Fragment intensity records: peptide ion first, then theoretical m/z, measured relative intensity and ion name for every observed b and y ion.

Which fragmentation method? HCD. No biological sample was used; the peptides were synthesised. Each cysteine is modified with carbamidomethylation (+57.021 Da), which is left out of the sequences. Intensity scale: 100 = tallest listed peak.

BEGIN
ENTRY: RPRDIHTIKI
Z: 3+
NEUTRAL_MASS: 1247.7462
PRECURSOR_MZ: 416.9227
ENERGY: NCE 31
  peak_mz intensity       Ion
  132.102        61        y1
  187.144         7      y3++
  254.161        14        b2
  260.197        58        y2
  263.148        52      b4++
  388.220        69      b6++
  438.744       100      b7++
  495.286        68      b8++
  525.289        41        b4
  559.333        96      b9++
END

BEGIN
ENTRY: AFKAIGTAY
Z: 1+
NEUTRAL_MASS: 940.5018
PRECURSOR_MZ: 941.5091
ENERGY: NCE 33
  peak_mz intensity       Ion
  182.081         2        y1
  219.113         8        b2
  253.118         4        y2
  347.208        17        b3
  411.187         1        y4
  418.245       100        b4
  531.329        22        b5
  588.350         6        b6
  689.398         7        b7
  723.404         6        y7
  760.435         4        b8
END

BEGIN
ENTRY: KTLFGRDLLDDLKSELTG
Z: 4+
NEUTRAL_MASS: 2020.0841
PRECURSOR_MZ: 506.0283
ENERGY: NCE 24
  peak_mz intensity       Ion
  177.087        43        y2
  230.150         2        b2
  466.272         3      b8++
  522.814         5      b9++
  577.981        31    b15+++
  580.327         5     b10++
  615.675       100    b16+++
  634.341         7        y6
  637.841        20     b11++
  649.358        23    b17+++
  694.383        19     b12++
  758.430        11     b13++
  866.467         3     b15++
END

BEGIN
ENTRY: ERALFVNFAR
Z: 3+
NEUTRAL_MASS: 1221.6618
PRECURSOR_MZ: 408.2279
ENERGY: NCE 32
  peak_mz intensity       Ion
  175.119        28        y1
  246.156        19        y2
  286.151         8        b2
  357.188        13        b3
  393.224        35        y3
  470.272        59        b4
  489.264         1      b8++
  507.267        90        y4
  606.336        20        y5
  617.341       100        b5
  716.409        10        b6
  753.404         1        y6
  830.452         5        b7
END

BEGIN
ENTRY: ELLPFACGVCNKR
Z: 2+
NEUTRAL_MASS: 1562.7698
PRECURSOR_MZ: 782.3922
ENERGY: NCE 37
  peak_mz intensity       Ion
  175.119        35        y1
  243.134        66        b2
  303.214         9        y2
  356.218         2        b3
  367.192         2      y6++
  417.257         3        y3
  447.208         9      y7++
  482.726        12      y8++
  556.260        12      y9++
  577.287        17        y4
  604.787        35     y10++
  661.329         2     y11++
  676.356         8        y5
  733.377        37        y6
  893.408        50        y7
  964.445        67        y8
 1111.514        37        y9
 1208.566       100       y10
 1321.650         4       y11
END

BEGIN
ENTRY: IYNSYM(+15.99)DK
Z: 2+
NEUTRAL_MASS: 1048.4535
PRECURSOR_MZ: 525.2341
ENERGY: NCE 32
  peak_mz intensity       Ion
  147.113         3        y1
  262.140         7        y2
  277.155        24        b2
  391.198         2        b3
  409.175        19        y3
  468.692         2      y7++
  572.238        16        y4
  659.271        33        y5
  773.313       100        y6
  936.377        55        y7
END

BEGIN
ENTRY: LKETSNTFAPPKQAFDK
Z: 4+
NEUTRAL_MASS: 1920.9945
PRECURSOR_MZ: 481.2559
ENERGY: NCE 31
  peak_mz intensity       Ion
  147.113         9        y1
  242.186         4        b2
  262.140         4        y2
  304.656         1      y5++
  310.840         8     y8+++
  337.179         1      b6++
  368.703         1      y6++
  371.229         2        b3
  387.703         3      b7++
  409.208         3        y3
  417.224        15    y11+++
  417.229        15      y7++
  461.237         1      b8++
  465.756       100      y8++
  472.277         3        b4
  480.245         5        y4
  481.593         2    b13+++
  501.274        31      y9++
  559.309         3        b5
  574.809         8     y10++
  592.637         1    b16+++
  603.644         2    y16+++
  608.304         5        y5
  625.332         7     y11++
  673.352         7        b6
  682.354         2     y12++
  736.399         3        y6
  774.399         5        b7
  833.452        19        y7
  930.504        10        y8
 1001.541         2        y9
END

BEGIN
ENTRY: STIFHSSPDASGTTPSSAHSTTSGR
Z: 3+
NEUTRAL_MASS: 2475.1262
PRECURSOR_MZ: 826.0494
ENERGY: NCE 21
  peak_mz intensity       Ion
  189.087         3        b2
  302.171        14        b3
  373.183        11      y7++
  544.260        96     y11++
  565.759         5     b11++
  586.298        45        b5
  594.784        26     y12++
  608.300        16        y6
  644.794        12     b13++
  645.308        15     y13++
  673.330        26        b6
  673.818         9     y14++
  695.318        16     b14++
  717.334        13     y15++
  745.359        17        y7
  752.853        40     y16++
  760.362        27        b7
  816.396        22        y8
  858.893        72     y18++
  902.409        44     y19++
  903.428        24        y9
  934.924        11     b19++
  945.925        93     y20++
  972.442        18        b9
  990.460        12       y10
 1014.454        46     y21++
 1087.513       100       y11
 1087.989        10     y22++
 1130.511         7       b11
 1188.560        13       y12
 1288.580         9       b13
 1389.628        24       b14
END

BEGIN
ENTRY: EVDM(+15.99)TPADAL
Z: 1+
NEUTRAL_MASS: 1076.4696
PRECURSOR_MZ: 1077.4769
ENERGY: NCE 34
  peak_mz intensity       Ion
  132.102         2        y1
  203.139         5        y2
  229.118         2        b2
  318.166         6        y3
  344.145        14        b3
  389.203         4        y4
  486.256       100        y5
  491.181        11        b4
  587.304        11        y6
  592.228         6        b5
  760.318         1        b7
  875.345         1        b8
END

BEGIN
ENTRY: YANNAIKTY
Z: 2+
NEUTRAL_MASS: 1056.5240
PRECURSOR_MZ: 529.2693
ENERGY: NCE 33
  peak_mz intensity       Ion
  182.081        51        y1
  235.108        63        b2
  283.129        42        y2
  349.151        15        b3
  411.224       100        y3
  438.732         2      b8++
  463.194         7        b4
  524.308        29        y4
  534.231        18        b5
  595.345        23        y5
  647.315         5        b6
  709.388        16        y6
  775.410         2        b7
  823.431        36        y7
  876.457        10        b8
  894.468        20        y8
END

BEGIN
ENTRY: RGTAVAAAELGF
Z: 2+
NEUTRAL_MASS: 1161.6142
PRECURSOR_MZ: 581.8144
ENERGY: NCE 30
  peak_mz intensity       Ion
  166.086        31        y1
  223.108        43        y2
  278.664         1      b6++
  314.182        19      b7++
  315.178         1        b3
  336.192        12        y3
  349.701        26      b8++
  386.215         1        b4
  414.222        16      b9++
  465.234         1        y4
  470.764         2     b10++
  485.283         6        b5
  499.275         1     b11++
  536.271         1        y5
  556.320        12        b6
  607.309         1        y6
  627.357        26        b7
  678.346         1        y7
  698.394        27        b8
  827.437       100        b9
  940.521        23       b10
  997.543        13       b11
END

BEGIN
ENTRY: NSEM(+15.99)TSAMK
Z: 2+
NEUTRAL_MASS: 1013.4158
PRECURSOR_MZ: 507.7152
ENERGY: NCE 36
  peak_mz intensity       Ion
  147.113       100        y1
  202.082        65        b2
  278.153        65        y2
  331.125        32        b3
  349.190        23        y3
  436.222        28        y4
  537.270        39        y5
  684.305        60        y6
END